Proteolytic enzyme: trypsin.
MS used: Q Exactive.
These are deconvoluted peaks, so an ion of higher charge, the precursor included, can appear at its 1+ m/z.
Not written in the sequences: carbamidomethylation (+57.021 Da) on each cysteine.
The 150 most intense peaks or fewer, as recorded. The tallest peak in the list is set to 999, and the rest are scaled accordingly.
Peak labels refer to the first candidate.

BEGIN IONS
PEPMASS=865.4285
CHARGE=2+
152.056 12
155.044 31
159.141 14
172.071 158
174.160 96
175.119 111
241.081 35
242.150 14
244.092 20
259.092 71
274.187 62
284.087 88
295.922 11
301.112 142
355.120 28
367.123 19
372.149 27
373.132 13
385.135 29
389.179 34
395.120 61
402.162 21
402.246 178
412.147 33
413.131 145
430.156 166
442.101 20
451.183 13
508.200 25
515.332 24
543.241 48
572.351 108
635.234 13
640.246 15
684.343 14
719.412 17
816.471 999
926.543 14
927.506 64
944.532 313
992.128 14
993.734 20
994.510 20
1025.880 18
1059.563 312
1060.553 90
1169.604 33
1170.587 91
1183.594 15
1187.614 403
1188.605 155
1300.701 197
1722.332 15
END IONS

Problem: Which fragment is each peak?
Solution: [(175.119, "y1"), (274.187, "y2"), (402.246, "y3"), (515.332, "y4"), (572.351, "y5"), (816.471, "y7"), (944.532, "y8"), (1059.563, "y9"), (1187.614, "y10"), (1300.701, "y11"), (172.071, "b2"), (301.112, "b3"), (430.156, "b4"), (543.241, "b5"), (927.506, "y8-NH3"), (1169.604, "y10-H2O"), (1170.587, "y10-NH3"), (155.044, "b2-NH3"), (284.087, "b3-NH3"), (412.147, "b4-H2O"), (413.131, "b4-NH3"), (402.162, "a4"), (241.081, "int. EE-H2O"), (242.150, "int. IQ"), (244.092, "int. NE"), (259.092, "int. EE"), (372.149, "int. QDQ")]

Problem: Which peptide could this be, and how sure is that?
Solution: GNEEIQDQPFGIQVR
Probability correct: 0.99

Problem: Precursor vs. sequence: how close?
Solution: The m/z should be 865.4288 in theory, so the error is -0.4 ppm.

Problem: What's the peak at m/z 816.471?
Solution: That peak, m/z 816.471, is y7: the last 7 residues (PFGIQVR), charge 1+.